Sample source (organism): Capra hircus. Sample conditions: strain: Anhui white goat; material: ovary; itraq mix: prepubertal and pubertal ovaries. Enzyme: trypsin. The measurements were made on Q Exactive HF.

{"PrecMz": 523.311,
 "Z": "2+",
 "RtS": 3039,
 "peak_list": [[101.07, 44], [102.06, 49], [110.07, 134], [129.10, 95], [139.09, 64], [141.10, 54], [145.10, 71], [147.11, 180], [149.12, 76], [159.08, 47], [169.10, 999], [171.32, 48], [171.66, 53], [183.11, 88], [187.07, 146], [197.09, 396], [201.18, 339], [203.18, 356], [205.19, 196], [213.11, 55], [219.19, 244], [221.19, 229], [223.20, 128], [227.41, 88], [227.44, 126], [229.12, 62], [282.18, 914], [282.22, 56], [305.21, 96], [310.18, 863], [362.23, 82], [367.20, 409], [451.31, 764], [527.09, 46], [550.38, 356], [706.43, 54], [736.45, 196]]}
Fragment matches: 451.31 [y1 +K(+304.21)] | 736.45 [y4 +GVE] | 310.18 [b3 +(+42.01)-APV] | 367.20 [b4 +G] | 183.11 [a2] | 282.18 [a3] | 102.06 [imm. E] | 305.21 [tag ion]
Interpretation: (+42.01)-APVGVEK(+304.21) (prob. 0.80) / none of these (prob. 0.20)